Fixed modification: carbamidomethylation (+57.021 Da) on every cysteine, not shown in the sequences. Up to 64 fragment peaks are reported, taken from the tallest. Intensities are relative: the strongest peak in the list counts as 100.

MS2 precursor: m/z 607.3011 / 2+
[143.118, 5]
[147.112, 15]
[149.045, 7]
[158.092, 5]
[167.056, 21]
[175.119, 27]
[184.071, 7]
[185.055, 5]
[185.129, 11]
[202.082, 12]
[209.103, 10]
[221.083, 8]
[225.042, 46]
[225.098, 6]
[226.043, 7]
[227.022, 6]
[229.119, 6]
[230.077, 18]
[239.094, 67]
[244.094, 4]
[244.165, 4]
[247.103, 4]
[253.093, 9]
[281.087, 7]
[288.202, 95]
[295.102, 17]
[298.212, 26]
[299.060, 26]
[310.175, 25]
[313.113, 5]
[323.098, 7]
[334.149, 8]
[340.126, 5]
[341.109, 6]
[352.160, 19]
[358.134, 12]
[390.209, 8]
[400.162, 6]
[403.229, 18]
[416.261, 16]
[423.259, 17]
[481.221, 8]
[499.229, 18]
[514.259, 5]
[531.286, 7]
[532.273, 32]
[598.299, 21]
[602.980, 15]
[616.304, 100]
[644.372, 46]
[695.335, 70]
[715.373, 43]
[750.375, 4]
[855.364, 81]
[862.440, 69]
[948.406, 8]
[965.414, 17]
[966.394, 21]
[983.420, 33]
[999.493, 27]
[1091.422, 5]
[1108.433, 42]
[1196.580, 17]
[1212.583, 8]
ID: VN(deam)HFVPEAGSR (prob. 98%)
Modifications: deamidation on N2
Chemical formula: C53H80N16O17
Theoretical neutral mass: 1212.5887 Da
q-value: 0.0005
From protein: Collagen alpha-3(VI) chain (COL6A3, P12111)
Protein positions: 1728-1738
Precursor neutral mass: 1212.588 Da
Order taken from the database: V1-N2, P6-E7, A8-S10
Assigned peaks:
mz,ion
158.092,y1-NH3
175.119,y1
334.149,b3-H2O
352.160,b3
390.209,y4
400.162,int. N(deam)HF
481.221,b4-H2O
499.229,b4
598.299,b5
616.304,y6
715.373,y7
862.440,y8
999.493,y9

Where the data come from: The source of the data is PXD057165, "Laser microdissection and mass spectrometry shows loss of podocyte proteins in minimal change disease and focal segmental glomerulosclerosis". Species: Homo sapiens. Sample conditions: material: kidney glomeruli (laser-microdissected, FFPE biopsy); clinical group: membranous nephropathy. Digestion enzyme: trypsin. The mass spectrometer used for acquisition was Q Exactive.